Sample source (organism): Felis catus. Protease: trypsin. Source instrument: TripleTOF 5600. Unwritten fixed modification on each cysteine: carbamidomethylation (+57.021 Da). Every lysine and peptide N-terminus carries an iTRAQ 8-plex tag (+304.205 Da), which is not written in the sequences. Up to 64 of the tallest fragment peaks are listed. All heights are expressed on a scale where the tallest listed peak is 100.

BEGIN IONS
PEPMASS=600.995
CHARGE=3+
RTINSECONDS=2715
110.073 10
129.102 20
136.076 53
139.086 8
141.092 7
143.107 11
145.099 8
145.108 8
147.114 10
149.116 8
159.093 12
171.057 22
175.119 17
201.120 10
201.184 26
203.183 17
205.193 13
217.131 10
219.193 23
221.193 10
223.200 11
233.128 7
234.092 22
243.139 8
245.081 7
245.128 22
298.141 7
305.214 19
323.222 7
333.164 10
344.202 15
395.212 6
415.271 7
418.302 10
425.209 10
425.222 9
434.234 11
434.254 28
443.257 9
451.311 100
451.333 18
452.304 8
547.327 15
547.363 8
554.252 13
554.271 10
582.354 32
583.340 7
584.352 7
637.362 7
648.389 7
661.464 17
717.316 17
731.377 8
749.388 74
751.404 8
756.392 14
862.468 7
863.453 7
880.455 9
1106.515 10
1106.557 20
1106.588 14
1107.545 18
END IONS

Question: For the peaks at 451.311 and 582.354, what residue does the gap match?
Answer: gap=131.043; residue=methionine (M); residue mass=131.040

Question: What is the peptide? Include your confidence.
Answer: ELSDLEDLMK
How sure: 90%

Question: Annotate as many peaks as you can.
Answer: [(434.254, "b1"), (451.311, "y1"), (547.327, "b2"), (582.354, "y2"), (731.377, "b4-18"), (749.388, "b4"), (862.468, "b5"), (1106.557, "b7")]

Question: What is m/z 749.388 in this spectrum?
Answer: m/z 749.388 is labelled b4, which refers to the first 4 residues (ELSD), charge 1+.

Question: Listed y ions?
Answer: y1 and y2.

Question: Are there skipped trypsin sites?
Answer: There are none.